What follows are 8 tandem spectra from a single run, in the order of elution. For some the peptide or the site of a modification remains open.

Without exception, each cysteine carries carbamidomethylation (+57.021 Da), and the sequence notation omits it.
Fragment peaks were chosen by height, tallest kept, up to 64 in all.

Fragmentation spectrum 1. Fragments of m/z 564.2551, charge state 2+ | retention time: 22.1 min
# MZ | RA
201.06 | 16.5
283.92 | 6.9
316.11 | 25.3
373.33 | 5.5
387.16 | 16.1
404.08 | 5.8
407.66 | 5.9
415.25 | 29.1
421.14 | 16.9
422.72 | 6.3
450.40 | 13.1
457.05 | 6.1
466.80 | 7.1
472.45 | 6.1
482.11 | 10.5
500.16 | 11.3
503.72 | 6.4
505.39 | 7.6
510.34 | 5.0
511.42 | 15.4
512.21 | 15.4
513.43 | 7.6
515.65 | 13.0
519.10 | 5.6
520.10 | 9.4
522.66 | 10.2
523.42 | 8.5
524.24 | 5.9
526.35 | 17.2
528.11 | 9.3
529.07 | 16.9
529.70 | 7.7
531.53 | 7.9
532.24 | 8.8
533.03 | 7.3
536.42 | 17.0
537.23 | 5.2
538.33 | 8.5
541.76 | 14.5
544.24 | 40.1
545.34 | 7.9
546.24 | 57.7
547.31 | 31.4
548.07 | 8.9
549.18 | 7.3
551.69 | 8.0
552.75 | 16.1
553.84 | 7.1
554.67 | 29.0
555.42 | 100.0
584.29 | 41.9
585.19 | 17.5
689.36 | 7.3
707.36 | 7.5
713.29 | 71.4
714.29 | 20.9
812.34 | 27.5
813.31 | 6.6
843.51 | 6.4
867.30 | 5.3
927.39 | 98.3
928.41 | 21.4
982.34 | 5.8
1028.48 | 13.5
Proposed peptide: VTDVEYCNK
Match probability: 99%
Calculated monoisotopic mass: 1126.4965 Da
Cleavages seen: 7 of 8
Assignments: b2 at 201.06 | b3 at 316.11 | y3-NH3 at 404.08 | b4 at 415.25 | y3 at 421.14 | b5 at 544.24 | b5 isotope at 545.34 | prec-H2O^2 at 555.42 | y4 at 584.29 | y4 isotope at 585.19 | b6-H2O at 689.36 | b6 at 707.36 | y5 at 713.29 | y5 isotope at 714.29 | y6 at 812.34 | y6 isotope at 813.31 | b7 at 867.30 | y7 at 927.39 | y7 isotope at 928.41 | y8 at 1028.48

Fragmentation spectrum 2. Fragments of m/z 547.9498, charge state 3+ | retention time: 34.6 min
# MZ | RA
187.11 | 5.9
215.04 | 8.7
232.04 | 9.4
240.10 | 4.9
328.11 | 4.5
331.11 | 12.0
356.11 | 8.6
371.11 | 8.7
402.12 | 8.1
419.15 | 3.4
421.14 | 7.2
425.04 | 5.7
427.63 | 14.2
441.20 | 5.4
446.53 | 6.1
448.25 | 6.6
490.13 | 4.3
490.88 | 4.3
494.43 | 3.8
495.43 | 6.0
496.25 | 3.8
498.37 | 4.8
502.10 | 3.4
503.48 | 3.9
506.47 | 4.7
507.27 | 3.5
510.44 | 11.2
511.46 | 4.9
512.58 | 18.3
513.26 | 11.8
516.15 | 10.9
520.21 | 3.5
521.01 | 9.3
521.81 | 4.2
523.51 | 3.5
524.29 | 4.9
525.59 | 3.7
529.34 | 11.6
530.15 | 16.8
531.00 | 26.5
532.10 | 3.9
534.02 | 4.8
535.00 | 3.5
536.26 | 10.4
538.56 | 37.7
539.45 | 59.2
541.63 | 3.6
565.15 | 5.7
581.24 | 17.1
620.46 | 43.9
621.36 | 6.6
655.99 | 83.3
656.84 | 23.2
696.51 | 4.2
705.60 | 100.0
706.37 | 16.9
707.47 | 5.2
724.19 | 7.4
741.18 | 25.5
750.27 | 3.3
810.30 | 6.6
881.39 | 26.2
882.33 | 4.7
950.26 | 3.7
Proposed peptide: ACVAYGGAPIHQQLR picked at isotope +1
Match probability: 90%
Calculated monoisotopic mass: 1639.8253 Da
Cleavages seen: 6 of 14
Assignments: b2 at 232.04 | b3 at 331.11 | b4 at 402.12 | y9^2 at 510.44 | y10^2 at 538.56 | b5 at 565.15 | y11^2 at 620.46 | y12^2 at 655.99 | y13^2 at 705.60 | b8 at 750.27

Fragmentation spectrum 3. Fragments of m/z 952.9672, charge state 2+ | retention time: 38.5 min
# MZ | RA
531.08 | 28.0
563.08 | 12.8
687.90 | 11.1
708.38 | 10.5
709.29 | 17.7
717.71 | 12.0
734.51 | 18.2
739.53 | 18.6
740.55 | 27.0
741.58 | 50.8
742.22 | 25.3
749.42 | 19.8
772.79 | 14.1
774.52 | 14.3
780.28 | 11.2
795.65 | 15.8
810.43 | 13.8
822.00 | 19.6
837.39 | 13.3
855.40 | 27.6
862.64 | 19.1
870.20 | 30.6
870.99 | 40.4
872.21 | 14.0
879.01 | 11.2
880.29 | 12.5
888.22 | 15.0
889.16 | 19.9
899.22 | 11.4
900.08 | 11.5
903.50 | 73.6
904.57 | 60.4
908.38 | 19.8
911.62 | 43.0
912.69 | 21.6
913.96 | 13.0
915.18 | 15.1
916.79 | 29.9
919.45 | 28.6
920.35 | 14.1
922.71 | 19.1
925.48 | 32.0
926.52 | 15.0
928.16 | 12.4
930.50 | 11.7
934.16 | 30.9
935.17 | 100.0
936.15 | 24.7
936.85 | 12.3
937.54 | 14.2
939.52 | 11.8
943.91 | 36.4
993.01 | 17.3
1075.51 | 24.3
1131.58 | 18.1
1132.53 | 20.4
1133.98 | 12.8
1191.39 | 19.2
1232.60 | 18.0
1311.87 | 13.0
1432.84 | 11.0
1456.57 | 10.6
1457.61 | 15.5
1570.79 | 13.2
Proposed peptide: IQDDSLTGHTSSVDISTK picked at isotope +1
Match probability: 99%
Calculated monoisotopic mass: 1902.9171 Da
Cleavages seen: 8 of 17
Assignments: y5 at 563.08 | y7 at 749.42 | y15^2 at 774.52 | y9-H2O at 919.45 | y9-H2O isotope at 920.35 | y9 at 937.54 | y11 at 1131.58 | y12 at 1232.60 | y14 at 1432.84 | b14 at 1456.57

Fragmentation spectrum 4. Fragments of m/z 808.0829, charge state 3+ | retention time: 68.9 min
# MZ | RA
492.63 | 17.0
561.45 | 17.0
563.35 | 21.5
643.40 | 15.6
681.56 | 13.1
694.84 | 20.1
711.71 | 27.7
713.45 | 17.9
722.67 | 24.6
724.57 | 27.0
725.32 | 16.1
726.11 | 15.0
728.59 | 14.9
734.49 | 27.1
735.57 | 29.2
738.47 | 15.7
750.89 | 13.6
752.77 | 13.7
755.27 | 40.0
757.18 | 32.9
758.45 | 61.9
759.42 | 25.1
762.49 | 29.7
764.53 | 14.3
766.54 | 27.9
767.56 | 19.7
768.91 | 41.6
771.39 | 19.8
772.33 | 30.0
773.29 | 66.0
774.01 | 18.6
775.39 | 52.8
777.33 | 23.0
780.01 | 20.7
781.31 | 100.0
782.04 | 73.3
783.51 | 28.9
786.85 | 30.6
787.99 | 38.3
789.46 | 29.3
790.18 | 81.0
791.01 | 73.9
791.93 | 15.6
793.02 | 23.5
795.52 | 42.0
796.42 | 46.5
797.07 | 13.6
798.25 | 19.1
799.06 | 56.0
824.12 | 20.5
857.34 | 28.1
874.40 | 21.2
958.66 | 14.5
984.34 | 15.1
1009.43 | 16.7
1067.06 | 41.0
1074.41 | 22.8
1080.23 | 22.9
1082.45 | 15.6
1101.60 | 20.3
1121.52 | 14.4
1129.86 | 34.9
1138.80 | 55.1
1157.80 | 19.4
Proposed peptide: LSTN[Deamidated]ENTLTVGGLYTVDPQTAVK
Match probability: 40%
Next best: LSTNEN[Deamidated]TLTVGGLYTVDPQTAVK 40%
Assignments (first sequence): y10^2 at 561.45 | y6 at 643.40 | y14^2 at 724.57 | y7 at 758.45 | y7 isotope at 759.42 | y15^2 at 775.39 | b15^2 at 783.51 | y8 or b8-NH3 at 857.34 | b8 at 874.40 | y9 at 958.66 | b10 at 1074.41 | y10 at 1121.52 | b22-H2O^2 at 1129.86 | b22^2 at 1138.80

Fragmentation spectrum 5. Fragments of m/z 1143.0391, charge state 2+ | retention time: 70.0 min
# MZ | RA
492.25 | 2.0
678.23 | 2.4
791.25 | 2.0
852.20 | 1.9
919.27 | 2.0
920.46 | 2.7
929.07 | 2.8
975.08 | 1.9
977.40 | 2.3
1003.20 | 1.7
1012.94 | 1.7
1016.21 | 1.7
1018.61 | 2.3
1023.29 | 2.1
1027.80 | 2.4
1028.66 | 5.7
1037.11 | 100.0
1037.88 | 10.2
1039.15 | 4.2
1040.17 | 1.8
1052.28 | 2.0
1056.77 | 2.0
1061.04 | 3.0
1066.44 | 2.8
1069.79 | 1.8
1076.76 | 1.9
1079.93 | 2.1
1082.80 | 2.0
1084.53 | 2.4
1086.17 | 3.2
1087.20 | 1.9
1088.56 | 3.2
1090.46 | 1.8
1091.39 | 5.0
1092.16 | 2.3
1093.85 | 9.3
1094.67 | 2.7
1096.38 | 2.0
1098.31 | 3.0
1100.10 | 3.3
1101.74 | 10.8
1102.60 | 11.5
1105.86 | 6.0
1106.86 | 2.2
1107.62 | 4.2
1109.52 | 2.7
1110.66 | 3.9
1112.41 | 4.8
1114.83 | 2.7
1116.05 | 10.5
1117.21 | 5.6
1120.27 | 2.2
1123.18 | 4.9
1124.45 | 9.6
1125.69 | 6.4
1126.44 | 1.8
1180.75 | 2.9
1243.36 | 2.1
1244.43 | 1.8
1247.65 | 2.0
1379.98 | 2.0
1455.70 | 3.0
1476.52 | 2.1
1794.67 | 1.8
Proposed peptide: LVPYN[Deamidated]ANYQDESVLWTESR
Match probability: 45%
Next best: LVPYNAN[Deamidated]YQDESVLWTESR 20%
Assignments (first sequence): y4 at 492.25 | y5 at 678.23 | y8 at 977.40 | y17^2 at 1037.11 | y9-H2O at 1088.56 | b13-H2O at 1476.52

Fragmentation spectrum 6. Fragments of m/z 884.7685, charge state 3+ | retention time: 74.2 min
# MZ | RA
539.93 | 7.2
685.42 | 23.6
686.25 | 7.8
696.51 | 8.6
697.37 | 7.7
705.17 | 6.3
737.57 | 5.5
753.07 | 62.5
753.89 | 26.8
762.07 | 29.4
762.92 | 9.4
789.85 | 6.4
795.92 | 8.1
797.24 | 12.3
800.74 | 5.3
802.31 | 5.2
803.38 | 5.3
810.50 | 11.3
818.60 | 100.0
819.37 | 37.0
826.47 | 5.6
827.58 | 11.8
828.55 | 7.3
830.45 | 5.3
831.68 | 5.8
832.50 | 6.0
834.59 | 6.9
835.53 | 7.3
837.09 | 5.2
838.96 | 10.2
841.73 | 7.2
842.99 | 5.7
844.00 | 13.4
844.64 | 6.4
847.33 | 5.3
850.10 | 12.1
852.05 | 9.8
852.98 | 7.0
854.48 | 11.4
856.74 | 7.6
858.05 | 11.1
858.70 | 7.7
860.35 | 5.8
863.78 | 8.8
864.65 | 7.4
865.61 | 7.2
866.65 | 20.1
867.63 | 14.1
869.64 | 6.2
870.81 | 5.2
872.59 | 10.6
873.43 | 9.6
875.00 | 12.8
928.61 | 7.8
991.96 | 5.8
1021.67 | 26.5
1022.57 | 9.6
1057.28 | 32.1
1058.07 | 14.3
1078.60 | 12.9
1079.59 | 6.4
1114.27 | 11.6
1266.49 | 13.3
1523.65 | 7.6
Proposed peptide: DFYIAGESYAGHYVPELSQLVHR picked at isotope +1
Match probability: 70%
Assignments: y9^2 at 539.93 | y21^3 at 797.24 | y14^2 at 803.38 | y7-H2O at 834.59 | y7-NH3 at 835.53 | y16^2 at 928.61 | y18^2 at 1021.67 | y19^2 at 1057.28 | y9 at 1078.60 | y9 isotope at 1079.59

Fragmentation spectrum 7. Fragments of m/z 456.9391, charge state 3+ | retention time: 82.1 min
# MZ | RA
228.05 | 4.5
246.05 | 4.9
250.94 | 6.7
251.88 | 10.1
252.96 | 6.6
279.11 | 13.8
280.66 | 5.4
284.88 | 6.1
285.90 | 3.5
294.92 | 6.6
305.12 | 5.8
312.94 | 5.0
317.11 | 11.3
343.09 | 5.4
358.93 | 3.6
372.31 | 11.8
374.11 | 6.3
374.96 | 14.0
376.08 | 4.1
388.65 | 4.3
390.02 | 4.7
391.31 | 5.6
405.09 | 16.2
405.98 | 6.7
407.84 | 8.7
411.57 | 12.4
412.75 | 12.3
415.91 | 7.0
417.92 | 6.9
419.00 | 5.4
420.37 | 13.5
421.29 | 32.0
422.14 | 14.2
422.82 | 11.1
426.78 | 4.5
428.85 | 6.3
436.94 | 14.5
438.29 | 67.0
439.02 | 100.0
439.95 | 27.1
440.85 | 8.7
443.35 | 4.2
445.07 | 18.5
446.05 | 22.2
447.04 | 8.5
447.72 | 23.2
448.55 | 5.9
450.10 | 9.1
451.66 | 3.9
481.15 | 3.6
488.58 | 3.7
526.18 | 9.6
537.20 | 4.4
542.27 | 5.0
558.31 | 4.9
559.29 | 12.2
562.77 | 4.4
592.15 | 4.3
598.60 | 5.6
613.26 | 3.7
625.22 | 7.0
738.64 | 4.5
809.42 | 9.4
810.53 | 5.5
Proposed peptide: ANVAGLVALLEAAR picked at isotope +1
Match probability: 99%
Calculated monoisotopic mass: 1366.7932 Da
Cleavages seen: 6 of 13
Assignments: y2-H2O at 228.05 | y2 at 246.05 | y3 at 317.11 | y7^2 at 372.31 | b9^2 at 405.09 | y8^2 at 421.29 | y4 at 446.05 | y4 isotope at 447.04 | b6 at 526.18 | y5 at 559.29 | b7 at 625.22 | b9 at 809.42 | b9 isotope at 810.53

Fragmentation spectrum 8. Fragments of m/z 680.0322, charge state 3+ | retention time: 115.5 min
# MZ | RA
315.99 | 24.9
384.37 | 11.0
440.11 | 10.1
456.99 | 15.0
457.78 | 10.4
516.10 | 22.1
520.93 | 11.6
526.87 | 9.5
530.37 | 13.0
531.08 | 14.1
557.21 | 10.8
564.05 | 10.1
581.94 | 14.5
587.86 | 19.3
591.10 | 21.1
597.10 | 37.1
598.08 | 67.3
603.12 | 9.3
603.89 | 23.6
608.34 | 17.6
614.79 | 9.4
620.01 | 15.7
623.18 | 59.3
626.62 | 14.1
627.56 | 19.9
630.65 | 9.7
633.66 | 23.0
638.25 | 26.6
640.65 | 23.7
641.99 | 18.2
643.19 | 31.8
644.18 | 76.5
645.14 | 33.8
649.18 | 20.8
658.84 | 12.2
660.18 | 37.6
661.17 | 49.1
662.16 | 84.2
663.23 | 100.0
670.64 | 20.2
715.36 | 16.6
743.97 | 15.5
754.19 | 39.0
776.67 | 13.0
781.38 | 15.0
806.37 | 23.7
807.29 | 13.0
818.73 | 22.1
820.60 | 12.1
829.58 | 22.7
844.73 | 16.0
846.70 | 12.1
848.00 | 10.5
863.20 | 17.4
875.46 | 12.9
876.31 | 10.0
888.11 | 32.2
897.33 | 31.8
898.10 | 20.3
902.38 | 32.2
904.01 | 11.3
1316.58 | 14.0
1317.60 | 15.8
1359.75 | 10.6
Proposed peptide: MISAIEVVAEMAAIGFGLSK picked at isotope +1
Match probability: 85%
Calculated monoisotopic mass: 2036.0686 Da
Cleavages seen: 9 of 19
Assignments: b5 at 516.10 | b11^2 at 587.86 | y12^2 at 598.08 | y6 at 608.34 | b12^2 at 623.18 | b13^2 at 658.84 | b14^2 at 715.36 | b15^2 at 743.97 | y18^2 at 897.33 | b18^2 at 902.38 | b13 at 1316.58

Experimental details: Only two runs are present: one labelled as a control and one labelled 'PDSSalt', probably a salt treatment or a different sample type. For digestion, trypsin was used. Fragmentation method: CID. Fragment masses are of low resolution, good to about 0.5 m/z.